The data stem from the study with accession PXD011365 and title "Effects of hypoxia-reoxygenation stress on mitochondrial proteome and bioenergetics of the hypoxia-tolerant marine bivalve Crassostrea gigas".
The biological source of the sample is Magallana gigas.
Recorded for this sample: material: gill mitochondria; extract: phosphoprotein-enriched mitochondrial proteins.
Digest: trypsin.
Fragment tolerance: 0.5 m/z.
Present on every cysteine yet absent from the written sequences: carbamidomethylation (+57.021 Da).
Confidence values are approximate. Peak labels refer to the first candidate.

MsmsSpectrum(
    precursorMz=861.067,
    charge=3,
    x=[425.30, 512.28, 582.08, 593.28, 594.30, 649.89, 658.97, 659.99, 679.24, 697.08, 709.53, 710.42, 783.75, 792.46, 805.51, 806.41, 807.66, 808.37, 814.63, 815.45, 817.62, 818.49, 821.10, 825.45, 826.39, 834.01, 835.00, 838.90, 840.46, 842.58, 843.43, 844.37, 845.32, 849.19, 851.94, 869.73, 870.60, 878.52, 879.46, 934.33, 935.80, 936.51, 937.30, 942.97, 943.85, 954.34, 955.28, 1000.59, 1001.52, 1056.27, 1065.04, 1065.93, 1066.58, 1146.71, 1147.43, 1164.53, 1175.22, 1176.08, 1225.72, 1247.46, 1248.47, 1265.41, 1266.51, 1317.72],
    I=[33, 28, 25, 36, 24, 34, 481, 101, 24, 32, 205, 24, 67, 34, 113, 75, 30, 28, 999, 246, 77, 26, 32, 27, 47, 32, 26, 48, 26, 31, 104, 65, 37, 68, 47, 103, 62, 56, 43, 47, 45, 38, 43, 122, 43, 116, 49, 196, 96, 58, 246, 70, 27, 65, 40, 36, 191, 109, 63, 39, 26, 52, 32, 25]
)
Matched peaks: 593.28 is y5, 805.51 is y7, 658.97 is y12++, 709.53 is y13++, 814.63 is y15++, 878.52 is y16++, 942.97 is y17++, 1000.59 is y18++, 1065.04 is y19++, 1175.22 is y21++, 1225.72 is y22++, 582.08 is b5, 826.39 is b7, 954.34 is b8, 1164.53 is b10, 1265.41 is b11, 869.73 is y16-H2O++, 679.24 is b6-H2O, 808.37 is b7-H2O, 806.41 is y7 iso1, 955.28 is b8 iso1, 1266.51 is b11 iso1
Potential peptides:
#1 MTGYEDEQPLTPTNAKPDMSSIR | 99%
PTMs: none | Chemical formula: C108H173N29O40S2 | Calculated mass: 2580.1836 Da | Intensity explained: 60% | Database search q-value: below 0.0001 | Order taken from the database: G3-Y4, P9-L10, P12-K16, P17-D18, M19-R23